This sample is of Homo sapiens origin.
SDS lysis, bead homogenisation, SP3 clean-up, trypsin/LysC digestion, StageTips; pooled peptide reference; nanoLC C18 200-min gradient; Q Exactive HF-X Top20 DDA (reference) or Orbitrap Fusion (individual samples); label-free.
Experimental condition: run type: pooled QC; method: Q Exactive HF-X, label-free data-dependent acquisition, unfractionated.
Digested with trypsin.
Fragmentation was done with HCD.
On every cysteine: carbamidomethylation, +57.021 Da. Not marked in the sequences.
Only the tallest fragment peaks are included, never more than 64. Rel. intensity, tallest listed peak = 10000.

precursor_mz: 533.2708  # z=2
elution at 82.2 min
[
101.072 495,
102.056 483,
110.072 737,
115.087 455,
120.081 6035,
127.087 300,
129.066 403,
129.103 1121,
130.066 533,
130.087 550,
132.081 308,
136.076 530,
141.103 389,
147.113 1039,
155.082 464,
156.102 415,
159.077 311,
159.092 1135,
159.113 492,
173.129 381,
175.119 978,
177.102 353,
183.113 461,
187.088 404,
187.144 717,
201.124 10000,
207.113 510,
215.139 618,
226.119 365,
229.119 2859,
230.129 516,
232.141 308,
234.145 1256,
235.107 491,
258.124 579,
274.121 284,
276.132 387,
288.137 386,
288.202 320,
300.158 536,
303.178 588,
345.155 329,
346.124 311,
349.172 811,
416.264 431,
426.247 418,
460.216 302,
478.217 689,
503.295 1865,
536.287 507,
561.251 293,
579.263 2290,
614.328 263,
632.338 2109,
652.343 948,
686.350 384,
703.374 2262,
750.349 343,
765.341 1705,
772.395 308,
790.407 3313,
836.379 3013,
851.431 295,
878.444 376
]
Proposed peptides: {"AGFSAESLAGR": "99%"}
PTMs: none
Molecular formula: C45H72N14O16
Calculated monoisotopic mass: 1064.5251 Da
Intensity explained: 34%
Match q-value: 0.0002
From protein: Acetyl-coenzyme A synthetase 2-like, mitochondrial (ACSS1, Q9NUB1)
Position in protein: 197-207
Observed mass: 1064.527 Da
Peptide ends: one end was not made by the enzyme
Marked peaks: 120.081 = immonium F; 790.407 = y8; 703.374 = y7; 632.338 = y6; 503.295 = y5; 175.119 = y1; 303.178 = y3; 258.124 = b3-H2O; 101.072 = a2; 102.056 = immonium E; 416.264 = y4; 129.066 = b2; 276.132 = b3; 686.350 = y7-NH3; 345.155 = b4-H2O; 772.395 = y8-H2O; 232.141 = y2; 614.328 = y6-H2O